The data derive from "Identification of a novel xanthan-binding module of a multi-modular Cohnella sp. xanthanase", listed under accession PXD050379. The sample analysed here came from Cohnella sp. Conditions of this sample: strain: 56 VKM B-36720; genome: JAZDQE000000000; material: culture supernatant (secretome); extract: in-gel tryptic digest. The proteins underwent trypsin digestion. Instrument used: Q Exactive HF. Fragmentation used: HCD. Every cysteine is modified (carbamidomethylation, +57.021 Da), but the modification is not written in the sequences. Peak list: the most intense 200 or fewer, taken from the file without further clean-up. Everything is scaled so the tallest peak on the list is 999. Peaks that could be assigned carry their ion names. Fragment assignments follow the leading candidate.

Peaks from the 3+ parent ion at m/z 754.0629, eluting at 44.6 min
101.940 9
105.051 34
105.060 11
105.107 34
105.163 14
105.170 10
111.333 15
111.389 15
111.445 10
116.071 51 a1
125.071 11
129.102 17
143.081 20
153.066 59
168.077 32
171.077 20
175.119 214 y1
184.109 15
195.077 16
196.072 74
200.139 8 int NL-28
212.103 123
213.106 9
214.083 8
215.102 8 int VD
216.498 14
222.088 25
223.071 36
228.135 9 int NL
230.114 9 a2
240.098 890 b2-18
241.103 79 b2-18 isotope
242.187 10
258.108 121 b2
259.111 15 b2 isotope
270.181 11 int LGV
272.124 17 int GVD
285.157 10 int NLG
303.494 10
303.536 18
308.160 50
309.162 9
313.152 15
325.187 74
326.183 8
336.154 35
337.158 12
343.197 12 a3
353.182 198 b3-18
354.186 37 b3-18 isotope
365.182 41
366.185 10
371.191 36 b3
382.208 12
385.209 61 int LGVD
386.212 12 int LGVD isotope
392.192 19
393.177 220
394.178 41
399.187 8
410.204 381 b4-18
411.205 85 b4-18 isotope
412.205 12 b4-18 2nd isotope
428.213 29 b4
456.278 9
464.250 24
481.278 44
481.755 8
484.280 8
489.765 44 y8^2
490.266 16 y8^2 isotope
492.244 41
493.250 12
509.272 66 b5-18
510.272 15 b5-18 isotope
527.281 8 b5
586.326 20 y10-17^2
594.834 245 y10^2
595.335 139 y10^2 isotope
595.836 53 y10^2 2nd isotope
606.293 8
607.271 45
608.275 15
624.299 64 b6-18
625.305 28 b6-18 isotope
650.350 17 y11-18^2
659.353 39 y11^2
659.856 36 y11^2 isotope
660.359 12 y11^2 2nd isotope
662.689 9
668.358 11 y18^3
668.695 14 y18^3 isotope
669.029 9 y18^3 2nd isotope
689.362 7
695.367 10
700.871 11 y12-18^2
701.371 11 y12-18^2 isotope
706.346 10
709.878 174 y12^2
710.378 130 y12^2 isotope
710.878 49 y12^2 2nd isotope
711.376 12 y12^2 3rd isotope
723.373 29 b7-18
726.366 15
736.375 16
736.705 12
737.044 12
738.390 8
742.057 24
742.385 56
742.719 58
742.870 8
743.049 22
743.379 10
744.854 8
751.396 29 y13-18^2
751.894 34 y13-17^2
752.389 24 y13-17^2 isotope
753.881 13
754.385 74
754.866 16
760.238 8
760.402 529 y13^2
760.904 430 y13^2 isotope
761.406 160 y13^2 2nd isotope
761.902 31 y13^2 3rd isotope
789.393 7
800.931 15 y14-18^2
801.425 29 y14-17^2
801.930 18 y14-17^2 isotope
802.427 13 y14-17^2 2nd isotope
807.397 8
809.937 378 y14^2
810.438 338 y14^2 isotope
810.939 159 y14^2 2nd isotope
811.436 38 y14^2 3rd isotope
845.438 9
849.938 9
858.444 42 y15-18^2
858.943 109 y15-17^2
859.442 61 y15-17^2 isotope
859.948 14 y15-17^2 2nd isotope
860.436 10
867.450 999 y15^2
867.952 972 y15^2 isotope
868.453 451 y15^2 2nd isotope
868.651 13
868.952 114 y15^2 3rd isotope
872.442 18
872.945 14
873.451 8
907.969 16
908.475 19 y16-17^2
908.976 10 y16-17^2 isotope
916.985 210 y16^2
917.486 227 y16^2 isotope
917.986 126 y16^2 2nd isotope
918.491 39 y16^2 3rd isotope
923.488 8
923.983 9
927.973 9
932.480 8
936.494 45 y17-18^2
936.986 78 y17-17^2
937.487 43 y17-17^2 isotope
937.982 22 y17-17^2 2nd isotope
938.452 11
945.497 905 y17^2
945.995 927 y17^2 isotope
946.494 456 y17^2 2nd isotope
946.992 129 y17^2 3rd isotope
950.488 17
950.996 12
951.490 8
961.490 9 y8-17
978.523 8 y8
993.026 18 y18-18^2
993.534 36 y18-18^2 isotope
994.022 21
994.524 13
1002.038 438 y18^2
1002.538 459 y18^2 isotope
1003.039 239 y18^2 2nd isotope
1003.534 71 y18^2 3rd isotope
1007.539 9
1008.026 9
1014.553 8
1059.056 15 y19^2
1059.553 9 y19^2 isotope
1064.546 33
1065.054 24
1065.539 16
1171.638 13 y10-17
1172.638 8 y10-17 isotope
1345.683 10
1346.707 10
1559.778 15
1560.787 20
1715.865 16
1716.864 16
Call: (ac)-TNLGVDVTTEPLPHANRLDR
Probability: 0.80
Observed mass: 2259.167 Da